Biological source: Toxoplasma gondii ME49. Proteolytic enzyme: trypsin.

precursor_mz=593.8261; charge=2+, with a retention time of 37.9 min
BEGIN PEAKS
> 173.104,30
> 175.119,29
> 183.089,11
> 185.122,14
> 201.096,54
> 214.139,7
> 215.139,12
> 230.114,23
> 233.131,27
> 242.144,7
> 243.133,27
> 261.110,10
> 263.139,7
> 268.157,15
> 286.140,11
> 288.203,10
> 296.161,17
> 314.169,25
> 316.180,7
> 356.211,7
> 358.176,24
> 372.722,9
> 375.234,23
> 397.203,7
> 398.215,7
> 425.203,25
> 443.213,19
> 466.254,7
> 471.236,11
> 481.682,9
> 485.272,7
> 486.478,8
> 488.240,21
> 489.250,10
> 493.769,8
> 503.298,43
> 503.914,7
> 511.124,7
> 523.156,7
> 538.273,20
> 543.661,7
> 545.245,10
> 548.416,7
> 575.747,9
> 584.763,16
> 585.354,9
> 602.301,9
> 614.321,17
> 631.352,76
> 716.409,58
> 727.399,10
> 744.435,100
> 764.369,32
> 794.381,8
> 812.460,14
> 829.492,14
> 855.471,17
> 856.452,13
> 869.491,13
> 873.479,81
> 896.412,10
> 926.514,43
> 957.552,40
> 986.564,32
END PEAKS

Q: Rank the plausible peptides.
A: EALELQQSLR
Match confidence: 99%

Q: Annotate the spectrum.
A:
  744.435 y6
  873.479 y7
  631.352 y5
  503.298 y4
  986.564 y8
  175.119 y1
  243.133 int LE
  425.203 b4-H2O
  314.169 b3
  375.234 y3
  443.213 b4
  296.161 b3-H2O
  855.471 y7-H2O
  614.321 y5-NH3
  856.452 y7-NH3
  215.139 int LE-CO
  288.203 y2
  372.722 y6²⁺
  316.180 y5²⁺
  485.272 y8-NH3²⁺

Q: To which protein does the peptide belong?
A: Uncharacterized protein (TGME49_226990, S8EXS4), residues 200 to 209.

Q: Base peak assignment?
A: The ion y6 accounts for m/z 744.435: the last 6 residues (LQQSLR), charge 1+.